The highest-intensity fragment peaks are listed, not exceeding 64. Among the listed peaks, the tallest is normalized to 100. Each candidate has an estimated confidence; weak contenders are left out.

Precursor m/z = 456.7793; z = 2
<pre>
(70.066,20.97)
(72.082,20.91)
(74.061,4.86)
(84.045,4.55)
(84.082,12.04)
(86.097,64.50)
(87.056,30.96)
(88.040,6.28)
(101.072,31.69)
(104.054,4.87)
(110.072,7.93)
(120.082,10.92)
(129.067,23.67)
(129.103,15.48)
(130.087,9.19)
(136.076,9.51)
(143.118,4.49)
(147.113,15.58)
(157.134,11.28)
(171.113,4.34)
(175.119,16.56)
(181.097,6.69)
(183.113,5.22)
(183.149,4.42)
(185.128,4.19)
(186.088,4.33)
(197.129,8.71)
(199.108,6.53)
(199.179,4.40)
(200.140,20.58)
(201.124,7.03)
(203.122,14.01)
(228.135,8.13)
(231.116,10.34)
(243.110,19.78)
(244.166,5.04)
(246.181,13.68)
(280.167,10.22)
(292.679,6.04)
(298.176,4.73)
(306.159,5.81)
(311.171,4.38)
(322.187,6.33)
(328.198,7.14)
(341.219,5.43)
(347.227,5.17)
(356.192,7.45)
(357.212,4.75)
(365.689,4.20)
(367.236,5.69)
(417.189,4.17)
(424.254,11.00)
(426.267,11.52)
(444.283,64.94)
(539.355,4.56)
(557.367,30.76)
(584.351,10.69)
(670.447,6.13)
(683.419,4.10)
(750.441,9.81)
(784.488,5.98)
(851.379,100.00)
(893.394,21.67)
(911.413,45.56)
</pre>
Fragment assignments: imm(P) 70.066; imm(V) 72.082; imm(T) 74.061; imm(K-NH3) 84.082; imm(L/I) 86.097; imm(N) 87.056; a2+ 101.072; b2+ 129.067; y1-H2O+ 129.103; y1-NH3+ 130.087; y1+ 147.113; int PT-CO 171.113; int PT-H2O 181.097; int TV-H2O 183.113; int AN 186.088; int PT 199.108; int NL-CO 200.140; int TV 201.124; int NL 228.135; b3+ 243.110; y2+ 246.181; int PTV-H2O 280.167; int PTV 298.176; a4+ 328.198; int NLL 341.219; y3+ 347.227; b4+ 356.192; y4-H2O+ 426.267; y4+ 444.283; y5-H2O+ 539.355; y5+ 557.367; y6+ 670.447; y7+ 784.488
Peptide candidates:
* GANLLPTVK - very high
Mods: none
Species: Sordaria macrospora
Precursor neutral mass: 911.544 Da

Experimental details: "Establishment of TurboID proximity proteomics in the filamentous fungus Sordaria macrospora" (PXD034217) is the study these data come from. The sample under study is from Sordaria macrospora. Sample details: material: mycelium; medium: Sordaria Westergaard's medium with 50 nM biotin and 40 mg/L arginine; time: 4 days growth; treatment: biotin boost 10 µM, 30 min; extract: biotin affinity purification (Strep-Tactin). Digestion enzyme: trypsin. Instrument for these spectra: Q Exactive HF. The software merged each recognised isotope cluster into one peak at charge 1.